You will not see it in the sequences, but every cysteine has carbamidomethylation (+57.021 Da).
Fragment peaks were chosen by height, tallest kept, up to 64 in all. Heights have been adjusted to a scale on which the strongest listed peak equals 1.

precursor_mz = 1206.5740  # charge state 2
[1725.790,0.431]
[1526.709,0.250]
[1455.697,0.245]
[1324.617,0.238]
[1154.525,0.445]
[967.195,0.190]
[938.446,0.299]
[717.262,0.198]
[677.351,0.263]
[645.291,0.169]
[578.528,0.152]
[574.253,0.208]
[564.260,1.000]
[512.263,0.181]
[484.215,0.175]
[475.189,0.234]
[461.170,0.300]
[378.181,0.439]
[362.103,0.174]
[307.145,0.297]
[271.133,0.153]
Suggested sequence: LIDDMVAQAMK[+42.0106]SEGGFIWACK - confident
Elemental formula: C106H166N26O32S3 | Theoretical neutral mass: 2411.1324 Da | Mass error: +0.5 ppm | Neutral mass: 2411.133 Da | Order not shown by the fragments: L1-V6, A7-Q8, S12-E13, G14-F16, C20-K21
Marked peaks:
  307.145 y2
  378.181 y3
  564.260 y4
  677.351 y5
  938.446 y8
  1154.525 y10
  1324.617 y11
  1455.697 y12
  1526.709 y13
  1725.790 y15
  362.103 DDM internal
  461.170 DDMV internal

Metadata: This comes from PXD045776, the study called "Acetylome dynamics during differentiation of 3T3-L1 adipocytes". The material is from Mus musculus. The sample: strain: 3T3-L1; material: differentiating adipocyte cells; extract: acetyl-lysine peptide immunoaffinity enrichment. Proteins were proteolysed with trypsin. Instrument: Q Exactive HF.